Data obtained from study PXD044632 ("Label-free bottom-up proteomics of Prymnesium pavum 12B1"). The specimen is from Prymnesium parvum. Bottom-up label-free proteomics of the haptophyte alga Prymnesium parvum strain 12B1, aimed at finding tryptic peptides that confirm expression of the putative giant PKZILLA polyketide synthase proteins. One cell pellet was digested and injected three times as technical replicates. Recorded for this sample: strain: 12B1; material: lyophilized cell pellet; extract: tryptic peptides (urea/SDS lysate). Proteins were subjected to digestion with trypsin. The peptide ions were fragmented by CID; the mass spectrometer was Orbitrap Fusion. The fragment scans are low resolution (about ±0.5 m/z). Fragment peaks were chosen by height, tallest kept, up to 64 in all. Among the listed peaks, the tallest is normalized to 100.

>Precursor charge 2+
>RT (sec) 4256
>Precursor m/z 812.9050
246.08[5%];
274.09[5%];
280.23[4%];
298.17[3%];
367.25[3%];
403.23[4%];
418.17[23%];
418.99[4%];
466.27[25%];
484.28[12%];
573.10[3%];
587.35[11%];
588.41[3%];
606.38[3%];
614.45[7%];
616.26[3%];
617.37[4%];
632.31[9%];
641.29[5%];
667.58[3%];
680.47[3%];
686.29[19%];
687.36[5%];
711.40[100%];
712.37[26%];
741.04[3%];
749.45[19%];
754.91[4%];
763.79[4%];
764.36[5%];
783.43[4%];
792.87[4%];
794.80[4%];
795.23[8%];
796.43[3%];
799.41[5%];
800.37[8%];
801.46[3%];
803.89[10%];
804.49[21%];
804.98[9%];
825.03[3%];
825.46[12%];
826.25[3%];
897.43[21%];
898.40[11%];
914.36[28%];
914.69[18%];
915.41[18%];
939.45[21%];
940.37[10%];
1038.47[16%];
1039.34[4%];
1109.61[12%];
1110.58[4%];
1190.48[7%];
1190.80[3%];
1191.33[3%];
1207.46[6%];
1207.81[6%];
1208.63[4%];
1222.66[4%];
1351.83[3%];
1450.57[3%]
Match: C(cam)IELAVNNPPVGGER [0.99]
PTMs: carbamidomethylation on C1 | Elemental formula: C68H113N21O23S | Monoisotopic mass: 1623.8039 Da | Intensity explained: 64% | Source protein: NAD-dependent epimerase/dehydratase domain-containing protein (AB1Y20_016626, A0AB34ID10) | Location: 327-341 | Organism: Prymnesium parvum | Observed mass: 1623.795 Da
Labelled peaks: 246.08 = a2, 274.09 = b2, 403.23 = b3, 418.17 = y4, 418.99 = y4 M+1, 587.35 = b5, 588.41 = b5 M+1, 614.45 = y6, 686.29 = b6, 687.36 = b6 M+1, 711.40 = y7, 712.37 = y7 M+1, 783.43 = b7-NH3, 800.37 = b7, 801.46 = b7 M+1, 803.89 = precursor-H2O 2+, 825.46 = y8, 897.43 = b8-NH3, 898.40 = b8-NH3 M+1, 914.36 = b8, 939.45 = y9, 940.37 = y9 M+1, 1038.47 = y10, 1039.34 = y10 M+1, 1109.61 = y11, 1110.58 = y11 M+1, 1190.48 = b11-NH3, 1207.46 = b11, 1222.66 = y12, 1351.83 = y13, 1450.57 = b14